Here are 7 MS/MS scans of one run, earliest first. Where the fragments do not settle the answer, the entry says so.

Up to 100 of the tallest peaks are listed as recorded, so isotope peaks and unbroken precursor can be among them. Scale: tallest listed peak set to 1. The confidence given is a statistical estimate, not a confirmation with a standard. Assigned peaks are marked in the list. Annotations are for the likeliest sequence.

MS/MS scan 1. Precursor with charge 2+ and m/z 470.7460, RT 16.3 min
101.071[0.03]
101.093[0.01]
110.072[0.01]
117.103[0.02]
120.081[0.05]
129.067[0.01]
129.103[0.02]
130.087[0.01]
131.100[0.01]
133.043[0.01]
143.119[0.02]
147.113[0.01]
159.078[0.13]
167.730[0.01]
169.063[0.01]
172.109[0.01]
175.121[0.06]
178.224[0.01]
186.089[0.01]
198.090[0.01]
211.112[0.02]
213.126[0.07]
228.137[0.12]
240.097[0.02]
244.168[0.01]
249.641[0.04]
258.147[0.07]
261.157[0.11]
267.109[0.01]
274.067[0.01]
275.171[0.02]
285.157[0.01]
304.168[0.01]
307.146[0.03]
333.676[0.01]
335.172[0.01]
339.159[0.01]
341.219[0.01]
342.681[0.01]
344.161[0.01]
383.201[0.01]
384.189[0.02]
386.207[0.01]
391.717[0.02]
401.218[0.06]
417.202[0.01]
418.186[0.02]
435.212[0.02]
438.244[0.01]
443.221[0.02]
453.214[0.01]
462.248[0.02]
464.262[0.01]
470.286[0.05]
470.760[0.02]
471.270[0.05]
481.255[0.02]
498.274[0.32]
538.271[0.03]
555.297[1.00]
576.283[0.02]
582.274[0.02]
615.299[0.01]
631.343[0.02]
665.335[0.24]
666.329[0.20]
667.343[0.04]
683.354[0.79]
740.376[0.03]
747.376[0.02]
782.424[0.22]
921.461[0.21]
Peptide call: unknown
Neutral mass: 939.477 Da

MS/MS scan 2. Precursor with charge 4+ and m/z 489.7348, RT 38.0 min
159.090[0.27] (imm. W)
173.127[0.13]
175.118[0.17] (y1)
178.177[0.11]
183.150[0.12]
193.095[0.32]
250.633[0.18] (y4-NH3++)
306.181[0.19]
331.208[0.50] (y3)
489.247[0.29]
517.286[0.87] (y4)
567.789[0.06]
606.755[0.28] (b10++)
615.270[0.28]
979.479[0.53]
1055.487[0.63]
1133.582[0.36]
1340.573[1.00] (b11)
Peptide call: C[Carbamidomethyl]LHTFAEHTDQVWGVR (probable)
Calculated monoisotopic mass: 1954.9108 Da
Matched intensity: 52%
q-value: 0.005
Protein: Uncharacterized protein (Ski8, Q9XZ19)
Taxon: Drosophila melanogaster
Neutral mass: 1954.910 Da

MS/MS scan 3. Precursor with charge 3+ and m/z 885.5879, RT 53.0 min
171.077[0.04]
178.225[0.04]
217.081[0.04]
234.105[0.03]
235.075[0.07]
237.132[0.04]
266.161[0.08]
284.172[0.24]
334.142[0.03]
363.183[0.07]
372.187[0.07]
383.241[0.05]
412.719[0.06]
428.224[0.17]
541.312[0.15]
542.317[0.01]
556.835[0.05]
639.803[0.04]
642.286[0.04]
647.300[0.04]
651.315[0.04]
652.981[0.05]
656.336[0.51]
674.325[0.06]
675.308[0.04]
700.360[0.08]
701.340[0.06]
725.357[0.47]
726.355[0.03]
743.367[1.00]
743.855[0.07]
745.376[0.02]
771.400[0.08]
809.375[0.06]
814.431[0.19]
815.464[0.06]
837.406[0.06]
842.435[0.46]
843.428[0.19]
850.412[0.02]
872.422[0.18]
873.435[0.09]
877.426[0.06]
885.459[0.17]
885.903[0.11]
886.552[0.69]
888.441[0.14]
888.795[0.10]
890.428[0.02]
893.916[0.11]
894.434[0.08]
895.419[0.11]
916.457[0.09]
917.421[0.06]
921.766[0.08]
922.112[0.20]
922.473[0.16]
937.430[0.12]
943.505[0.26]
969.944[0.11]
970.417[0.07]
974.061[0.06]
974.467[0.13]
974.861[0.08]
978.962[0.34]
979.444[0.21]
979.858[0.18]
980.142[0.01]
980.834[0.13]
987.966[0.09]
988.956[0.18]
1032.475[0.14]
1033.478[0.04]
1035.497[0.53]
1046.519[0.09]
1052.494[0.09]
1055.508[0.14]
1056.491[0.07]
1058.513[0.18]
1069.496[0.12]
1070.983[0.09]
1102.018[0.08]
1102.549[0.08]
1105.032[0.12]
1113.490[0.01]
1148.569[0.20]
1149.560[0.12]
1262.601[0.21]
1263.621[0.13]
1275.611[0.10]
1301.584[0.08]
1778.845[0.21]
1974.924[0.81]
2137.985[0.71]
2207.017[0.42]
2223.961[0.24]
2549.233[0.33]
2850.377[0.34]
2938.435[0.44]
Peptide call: not identified
Neutral mass: 2653.742 Da

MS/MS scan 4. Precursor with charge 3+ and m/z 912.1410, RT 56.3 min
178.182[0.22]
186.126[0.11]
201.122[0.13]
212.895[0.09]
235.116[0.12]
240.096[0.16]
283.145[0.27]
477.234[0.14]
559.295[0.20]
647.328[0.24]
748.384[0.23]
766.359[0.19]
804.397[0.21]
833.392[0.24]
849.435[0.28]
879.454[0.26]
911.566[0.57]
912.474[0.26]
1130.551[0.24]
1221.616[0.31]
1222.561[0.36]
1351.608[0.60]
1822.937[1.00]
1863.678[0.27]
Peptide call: unidentified
Neutral mass: 2733.401 Da

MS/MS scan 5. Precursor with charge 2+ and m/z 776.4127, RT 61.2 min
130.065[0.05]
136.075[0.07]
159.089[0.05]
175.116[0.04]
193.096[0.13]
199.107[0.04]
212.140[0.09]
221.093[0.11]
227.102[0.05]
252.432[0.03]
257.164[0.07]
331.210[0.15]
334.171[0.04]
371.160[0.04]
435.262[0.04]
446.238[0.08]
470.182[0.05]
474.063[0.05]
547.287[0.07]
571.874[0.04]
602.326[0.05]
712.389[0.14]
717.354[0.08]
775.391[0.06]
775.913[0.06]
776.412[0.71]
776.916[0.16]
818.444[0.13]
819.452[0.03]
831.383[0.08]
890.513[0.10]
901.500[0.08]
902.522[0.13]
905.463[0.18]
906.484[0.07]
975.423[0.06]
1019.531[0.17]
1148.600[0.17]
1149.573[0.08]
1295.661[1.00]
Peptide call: no confident match
Neutral mass: 1550.811 Da

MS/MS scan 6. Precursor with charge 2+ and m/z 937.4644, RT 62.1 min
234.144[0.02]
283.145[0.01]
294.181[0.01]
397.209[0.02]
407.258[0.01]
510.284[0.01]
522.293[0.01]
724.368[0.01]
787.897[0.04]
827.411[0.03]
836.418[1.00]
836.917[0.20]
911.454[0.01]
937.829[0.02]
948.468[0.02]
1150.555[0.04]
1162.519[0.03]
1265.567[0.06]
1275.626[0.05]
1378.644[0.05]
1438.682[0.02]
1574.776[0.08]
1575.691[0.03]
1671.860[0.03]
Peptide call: none found
Neutral mass: 1872.914 Da

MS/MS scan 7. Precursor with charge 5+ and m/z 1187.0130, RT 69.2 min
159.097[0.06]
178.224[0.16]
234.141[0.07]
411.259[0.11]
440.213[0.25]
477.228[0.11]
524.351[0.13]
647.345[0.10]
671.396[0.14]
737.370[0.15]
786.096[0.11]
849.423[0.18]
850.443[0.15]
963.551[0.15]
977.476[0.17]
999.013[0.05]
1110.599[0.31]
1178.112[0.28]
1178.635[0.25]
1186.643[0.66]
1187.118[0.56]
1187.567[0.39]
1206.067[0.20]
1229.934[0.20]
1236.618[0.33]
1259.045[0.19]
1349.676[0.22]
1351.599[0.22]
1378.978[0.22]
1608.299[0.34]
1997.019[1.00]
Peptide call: unknown
Neutral mass: 5930.029 Da

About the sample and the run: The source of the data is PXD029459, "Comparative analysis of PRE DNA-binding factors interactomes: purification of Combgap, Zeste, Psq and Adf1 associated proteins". The analysed material came from Drosophila melanogaster. Affinity purification coupled to mass spectrometry was used to identify proteins associated with four Polycomb Response Element DNA-binding factors (Combgap, Psq, Zeste and Adf1) in Drosophila. Nuclear extracts from S2 cells were immunoprecipitated with polyclonal antibodies against each factor or with non-immune rabbit IgG as a control, each in triplicate. S2 nuclear extract immunoprecipitated with antibody-coupled protein A Sepharose, SDS elution, TCA precipitation, SDC reduction/alkylation, trypsin digestion, SDB-RPS StageTip cleanup; nanoLC C18 reverse phase, Orbitrap Fusion Lumos, DDA with HCD. The sample: strain: S2 cells; material: nuclear extract; extract: immunoprecipitation eluate. The proteins had been digested by trypsin. The spectra were recorded on Orbitrap Fusion Lumos.